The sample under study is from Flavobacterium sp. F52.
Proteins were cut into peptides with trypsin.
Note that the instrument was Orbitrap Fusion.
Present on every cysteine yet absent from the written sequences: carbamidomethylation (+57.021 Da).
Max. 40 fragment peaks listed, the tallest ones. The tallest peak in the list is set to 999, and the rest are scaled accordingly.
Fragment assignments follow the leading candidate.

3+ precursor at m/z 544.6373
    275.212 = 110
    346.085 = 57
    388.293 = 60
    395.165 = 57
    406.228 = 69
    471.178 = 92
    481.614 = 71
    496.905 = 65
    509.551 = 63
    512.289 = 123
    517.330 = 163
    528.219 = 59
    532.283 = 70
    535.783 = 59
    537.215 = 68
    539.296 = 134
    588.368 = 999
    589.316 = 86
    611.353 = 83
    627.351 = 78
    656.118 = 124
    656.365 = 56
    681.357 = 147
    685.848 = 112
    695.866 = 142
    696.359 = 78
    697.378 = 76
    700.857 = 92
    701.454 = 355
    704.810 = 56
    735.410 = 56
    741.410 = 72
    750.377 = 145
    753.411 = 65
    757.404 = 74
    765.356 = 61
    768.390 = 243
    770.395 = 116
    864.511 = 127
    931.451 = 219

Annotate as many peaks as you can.
275.212 is y2 +KK | 388.293 is y3 +L | 517.330 is y4 +E | 588.368 is y5 +A | 701.454 is y6 +I | 864.511 is y7 +Y | 695.866 is y11^2+ | 681.357 is b5 | 768.390 is b6 +S | 931.451 is b7 +Y | 532.283 is y9-17^2+ | 750.377 is b6-18

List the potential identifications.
{"KIYFESYIAELKK": "99%"}